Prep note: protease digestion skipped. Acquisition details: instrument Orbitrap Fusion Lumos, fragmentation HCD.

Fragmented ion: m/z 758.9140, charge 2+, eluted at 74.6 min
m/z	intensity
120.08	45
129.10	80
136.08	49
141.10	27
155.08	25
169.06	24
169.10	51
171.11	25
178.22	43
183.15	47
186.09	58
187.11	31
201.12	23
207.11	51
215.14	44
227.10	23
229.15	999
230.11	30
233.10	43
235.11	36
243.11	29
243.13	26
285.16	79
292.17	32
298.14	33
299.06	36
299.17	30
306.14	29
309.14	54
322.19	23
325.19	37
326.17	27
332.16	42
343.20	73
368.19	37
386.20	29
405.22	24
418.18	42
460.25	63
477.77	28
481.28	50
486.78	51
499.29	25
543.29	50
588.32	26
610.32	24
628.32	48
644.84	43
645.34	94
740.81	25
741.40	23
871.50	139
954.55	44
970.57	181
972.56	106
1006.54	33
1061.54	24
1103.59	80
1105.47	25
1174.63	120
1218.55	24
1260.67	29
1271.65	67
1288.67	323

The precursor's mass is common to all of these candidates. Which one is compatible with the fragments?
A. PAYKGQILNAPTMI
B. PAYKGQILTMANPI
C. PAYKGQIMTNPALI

B, that is, PAYKGQILTMANPI. Matching b and y ions: 5 for A, 13 for B and 4 for C.

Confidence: near certain
Peak assignments:
y2	229.15
y3	343.20
b2	169.10
b3	332.16
b4	460.25
b6	645.34
b8	871.50
b9	972.56
b9 2+	486.78
b10	1103.59
b11	1174.63
b12	1288.67
b12 2+	644.84
y3-H2O	325.19
y3-NH3	326.17
b9-H2O	954.55
b9-H2O 2+	477.77
b10-H2O 2+	543.29
b12-NH3	1271.65
a2	141.10
a12	1260.67
int. GQ	186.09
int. AY-CO	207.11
int. LT	215.14
int. TM	233.10
int. AY	235.11
int. YK	292.17
int. GQI	299.17
int. TMAN	418.18
immonium Y	136.08